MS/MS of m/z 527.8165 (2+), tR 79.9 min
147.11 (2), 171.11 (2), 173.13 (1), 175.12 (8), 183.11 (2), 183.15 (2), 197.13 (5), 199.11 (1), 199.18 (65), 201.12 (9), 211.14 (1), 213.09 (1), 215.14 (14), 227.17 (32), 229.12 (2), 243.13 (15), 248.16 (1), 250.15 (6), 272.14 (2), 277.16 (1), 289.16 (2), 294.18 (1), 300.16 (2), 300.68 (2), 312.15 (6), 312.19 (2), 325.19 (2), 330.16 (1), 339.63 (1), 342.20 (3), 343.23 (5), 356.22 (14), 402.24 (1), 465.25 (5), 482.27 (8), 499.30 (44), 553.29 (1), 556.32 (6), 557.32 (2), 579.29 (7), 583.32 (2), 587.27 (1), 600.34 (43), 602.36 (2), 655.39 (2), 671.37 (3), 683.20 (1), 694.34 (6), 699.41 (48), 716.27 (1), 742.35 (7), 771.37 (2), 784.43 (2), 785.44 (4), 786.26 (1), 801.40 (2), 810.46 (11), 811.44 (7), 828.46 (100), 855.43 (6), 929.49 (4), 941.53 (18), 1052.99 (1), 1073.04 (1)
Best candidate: ILEVTPINR
Assignment confidence: 99%
Other possibilities: none close
Modifications: none | Elemental formula: C47H83N13O14 | Monoisotopic mass: 1053.6182 Da | Error: +0.2 ppm | Matched intensity: 81% | Observed mass: 1053.618 Da
Marked peaks:
171.11 int TP-CO
173.13 int VT-CO
175.12 y1+
183.11 int VT-H2O
183.15 int PI-CO
199.11 int TP
199.18 a2+
201.12 int VT
211.14 int PI
215.14 int LE-CO
227.17 b2+
229.12 int EV
243.13 int LE
250.15 y4++
272.14 y2-NH3+
289.16 y2+
300.68 y5++
312.15 int EVT-H2O
312.19 int TPI
325.19 int PIN
330.16 int EVT
342.20 int LEV
356.22 b3+
482.27 y4-NH3+
499.30 y4+
583.32 y5-NH3+
600.34 y5+
699.41 y6+
828.46 y7+
941.53 y8+

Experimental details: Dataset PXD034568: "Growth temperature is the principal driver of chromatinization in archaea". Digestion: trypsin. The instrument was Q Exactive, and the fragmentation method was HCD.